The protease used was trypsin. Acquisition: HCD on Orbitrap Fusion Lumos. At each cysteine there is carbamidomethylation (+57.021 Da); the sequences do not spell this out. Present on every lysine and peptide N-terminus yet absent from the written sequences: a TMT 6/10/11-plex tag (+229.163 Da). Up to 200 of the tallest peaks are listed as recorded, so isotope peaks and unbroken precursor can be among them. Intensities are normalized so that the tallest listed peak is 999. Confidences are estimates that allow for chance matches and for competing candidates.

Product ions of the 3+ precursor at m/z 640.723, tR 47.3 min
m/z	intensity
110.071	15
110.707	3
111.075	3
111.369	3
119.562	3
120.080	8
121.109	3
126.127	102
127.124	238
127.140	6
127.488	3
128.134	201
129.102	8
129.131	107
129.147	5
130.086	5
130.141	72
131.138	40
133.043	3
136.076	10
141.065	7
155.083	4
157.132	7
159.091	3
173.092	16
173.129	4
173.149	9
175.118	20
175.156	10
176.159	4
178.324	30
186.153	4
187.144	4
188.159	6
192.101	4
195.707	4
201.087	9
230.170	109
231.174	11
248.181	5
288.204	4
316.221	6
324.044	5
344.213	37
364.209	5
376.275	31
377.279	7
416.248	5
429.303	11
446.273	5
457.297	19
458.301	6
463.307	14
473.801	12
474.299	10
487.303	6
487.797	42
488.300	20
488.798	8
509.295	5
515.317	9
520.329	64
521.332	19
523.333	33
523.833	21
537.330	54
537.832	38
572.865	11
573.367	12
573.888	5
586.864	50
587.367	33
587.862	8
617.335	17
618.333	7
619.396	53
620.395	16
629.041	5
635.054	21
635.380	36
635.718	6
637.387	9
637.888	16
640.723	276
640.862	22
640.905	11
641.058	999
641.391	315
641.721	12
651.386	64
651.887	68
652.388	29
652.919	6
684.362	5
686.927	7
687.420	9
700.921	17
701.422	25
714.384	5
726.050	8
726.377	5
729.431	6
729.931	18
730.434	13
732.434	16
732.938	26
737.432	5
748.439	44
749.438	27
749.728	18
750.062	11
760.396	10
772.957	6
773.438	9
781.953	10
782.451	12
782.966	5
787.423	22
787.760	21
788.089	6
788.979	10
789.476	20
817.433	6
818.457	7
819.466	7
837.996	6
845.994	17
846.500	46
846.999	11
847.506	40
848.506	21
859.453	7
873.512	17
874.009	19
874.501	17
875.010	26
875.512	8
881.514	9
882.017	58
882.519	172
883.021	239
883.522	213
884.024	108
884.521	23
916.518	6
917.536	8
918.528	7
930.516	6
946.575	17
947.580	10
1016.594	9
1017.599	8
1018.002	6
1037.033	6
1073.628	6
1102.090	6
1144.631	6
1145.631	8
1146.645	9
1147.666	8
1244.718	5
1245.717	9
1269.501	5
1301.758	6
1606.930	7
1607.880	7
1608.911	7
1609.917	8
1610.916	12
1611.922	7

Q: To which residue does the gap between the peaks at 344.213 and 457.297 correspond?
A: The distance between the peaks is 113.084, which fits the residue mass of leucine or isoleucine (L/I), 113.084.

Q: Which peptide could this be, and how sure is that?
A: NICKVVEVGSK (almost certain)

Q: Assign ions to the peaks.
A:
reporter 126.13
reporter 127.12
reporter 128.13
reporter 129.13
reporter 130.14
reporter 131.14
immonium C(cam) 133.04
tag ion 230.17
tag ion M+1 231.17
a1 316.22
b1 344.21
y1 376.28
y1 M+1 377.28
a2 429.30
b2 457.30
b2 M+1 458.30
y2 463.31
b4^2 487.80
b4^2 M+1 488.30
b4^2 M+2 488.80
y3 520.33
y3 M+1 521.33
b5^2 537.33
b5^2 M+1 537.83
b6^2 586.86
b6^2 M+1 587.37
y4 619.40
y4 M+1 620.40
parent-NH3^3 635.05
parent^3 640.72
b7^2 651.39
b7^2 M+1 651.89
b7^2 M+2 652.39
b8^2 700.92
b8^2 M+1 701.42
b9^2 729.43
y9^2 732.43
y9^2 M+1 732.94
y5 748.44
y5 M+1 749.44
y10^2 788.98
y7 946.58
y7 M+1 947.58
b7 1301.76